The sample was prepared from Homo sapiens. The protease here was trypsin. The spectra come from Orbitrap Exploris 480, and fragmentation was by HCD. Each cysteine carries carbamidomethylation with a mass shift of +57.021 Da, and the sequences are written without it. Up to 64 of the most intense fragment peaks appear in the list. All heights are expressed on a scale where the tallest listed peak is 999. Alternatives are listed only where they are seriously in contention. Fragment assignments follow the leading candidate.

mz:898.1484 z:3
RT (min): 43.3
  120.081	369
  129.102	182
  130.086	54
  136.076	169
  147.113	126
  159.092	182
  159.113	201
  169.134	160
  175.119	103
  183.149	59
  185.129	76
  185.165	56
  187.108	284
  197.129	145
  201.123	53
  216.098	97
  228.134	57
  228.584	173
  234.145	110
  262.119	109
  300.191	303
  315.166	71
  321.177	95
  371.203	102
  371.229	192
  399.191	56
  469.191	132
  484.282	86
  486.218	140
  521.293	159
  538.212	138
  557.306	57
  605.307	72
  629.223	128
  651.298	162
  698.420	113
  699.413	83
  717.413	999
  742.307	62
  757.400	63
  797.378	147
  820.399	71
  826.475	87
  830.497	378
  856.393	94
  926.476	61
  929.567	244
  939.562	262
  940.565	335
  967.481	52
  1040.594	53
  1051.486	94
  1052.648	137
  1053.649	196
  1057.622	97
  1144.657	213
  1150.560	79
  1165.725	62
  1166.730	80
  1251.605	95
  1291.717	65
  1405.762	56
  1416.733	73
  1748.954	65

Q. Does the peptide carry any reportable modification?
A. The answer is no.

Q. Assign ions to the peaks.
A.
- 120.081: imm(F)
- 129.102: y1-H2O
- 130.086: y1-NH3
- 147.113: y1
- 159.092: imm(W)
- 159.113: a2
- 169.134: internal PV-CO
- 185.129: internal IA
- 187.108: b2
- 197.129: internal PV
- 201.123: internal SL
- 216.098: internal SQ
- 228.134: internal QV
- 234.145: y2
- 262.119: internal FN
- 300.191: b3
- 315.166: internal SQV
- 321.177: y3
- 371.229: b4
- 521.293: y5
- 557.306: b5
- 605.307: internal PVFNF
- 717.413: y7
- 830.497: y8
- 926.476: b9-H2O
- 929.567: y9
- 1040.594: y10-NH3
- 1057.622: y10
- 1144.657: y11
- 1291.717: y12
- 1405.762: y13
- 1748.954: y16

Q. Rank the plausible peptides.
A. SVIAWGTTQPVFNFSQVIPVSLSSK, secure

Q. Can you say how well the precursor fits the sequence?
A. Expected m/z 898.1497; deviation -1.4 ppm.

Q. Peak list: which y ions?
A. y1, y2, y3, y5, y7, y8, y9, y10, y11, y12, y13 and y16.

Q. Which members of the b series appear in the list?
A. b2, b3, b4 and b5.

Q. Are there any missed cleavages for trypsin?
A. The peptide contains none.